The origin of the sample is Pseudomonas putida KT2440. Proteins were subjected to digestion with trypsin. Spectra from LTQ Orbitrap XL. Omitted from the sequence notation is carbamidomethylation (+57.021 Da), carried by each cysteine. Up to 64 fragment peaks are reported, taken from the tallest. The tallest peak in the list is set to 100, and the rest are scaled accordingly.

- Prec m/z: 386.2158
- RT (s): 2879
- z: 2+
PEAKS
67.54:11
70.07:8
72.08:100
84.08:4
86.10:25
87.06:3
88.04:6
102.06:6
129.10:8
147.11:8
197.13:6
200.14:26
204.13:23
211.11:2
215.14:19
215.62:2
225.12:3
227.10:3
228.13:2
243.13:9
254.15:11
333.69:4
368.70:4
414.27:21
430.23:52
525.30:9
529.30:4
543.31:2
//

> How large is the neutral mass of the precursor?
Multiplying (m/z − 1.00728) by 2 gives a neutral mass of 770.417 Da.

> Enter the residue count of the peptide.
7 residues in total.

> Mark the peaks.
- 70.07: imm(P)
- 72.08: imm(V)
- 84.08: imm(K-NH3)
- 86.10: imm(L/I)
- 102.06: a1+
- 129.10: y1-H2O+
- 147.11: y1+
- 197.13: int VP
- 204.13: y2+
- 215.14: a2+
- 215.62: y4++
- 225.12: b2-H2O+
- 227.10: int PE
- 243.13: b2+
- 430.23: y4+
- 529.30: y5+

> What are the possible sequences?
  ELVPEGK (confidence 90%)

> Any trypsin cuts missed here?
The peptide contains none.

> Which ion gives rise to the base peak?
m/z 72.08 is due to imm(V), that is, the immonium ion of valine.

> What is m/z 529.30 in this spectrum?
It is y5+ at m/z 529.30: the last 5 residues (VPEGK), charge 1+.

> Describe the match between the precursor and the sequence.
The calculated m/z equals 386.2160; accordingly, the error equals -0.5 ppm.